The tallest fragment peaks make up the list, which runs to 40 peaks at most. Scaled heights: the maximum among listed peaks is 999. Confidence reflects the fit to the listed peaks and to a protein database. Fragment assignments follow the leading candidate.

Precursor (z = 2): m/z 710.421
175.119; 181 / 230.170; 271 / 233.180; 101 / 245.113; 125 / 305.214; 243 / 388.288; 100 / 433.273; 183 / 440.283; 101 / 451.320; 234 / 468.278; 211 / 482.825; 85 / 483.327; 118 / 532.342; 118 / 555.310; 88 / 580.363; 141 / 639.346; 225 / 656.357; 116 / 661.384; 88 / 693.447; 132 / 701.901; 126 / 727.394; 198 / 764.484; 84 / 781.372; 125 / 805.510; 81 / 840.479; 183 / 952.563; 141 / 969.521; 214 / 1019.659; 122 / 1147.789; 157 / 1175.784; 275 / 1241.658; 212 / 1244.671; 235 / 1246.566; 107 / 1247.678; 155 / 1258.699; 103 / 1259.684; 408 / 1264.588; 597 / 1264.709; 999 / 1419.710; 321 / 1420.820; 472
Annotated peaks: 305.214 whole tag, 433.273 y5++, 440.283 a1, 451.320 y1, 468.278 b1, 555.310 b2, 580.363 y2, 656.357 b3, 693.447 y3, 701.901 p-NH3++, 727.394 b4, 764.484 y4, 840.479 b5, 952.563 y6, 969.521 b6
Ranked matches:
1. [TMTpro]-YSTALEK[TMTpro]: 99%
Molecular formula: C52[13C]14H108N10[15N]4O19; Share of listed intensity explained: 29%; Backbone bonds with an ion: 6 of 6; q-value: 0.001; Protein match: Spliceosome associated factor 3, U4/U6 recycling protein (SART3, A0A9F2R256); Measured neutral mass: 1418.827 Da

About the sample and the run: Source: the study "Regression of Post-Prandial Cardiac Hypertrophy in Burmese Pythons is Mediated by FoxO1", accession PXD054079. Organism: Python bivittatus. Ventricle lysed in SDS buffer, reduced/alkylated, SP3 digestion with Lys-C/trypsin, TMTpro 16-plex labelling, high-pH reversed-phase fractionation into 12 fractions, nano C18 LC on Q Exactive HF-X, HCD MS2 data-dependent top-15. The digesting enzyme was trypsin. The data come from Q Exactive HF-X. Processing: isotope clusters collapsed and converted to charge 1; other peaks left as measured.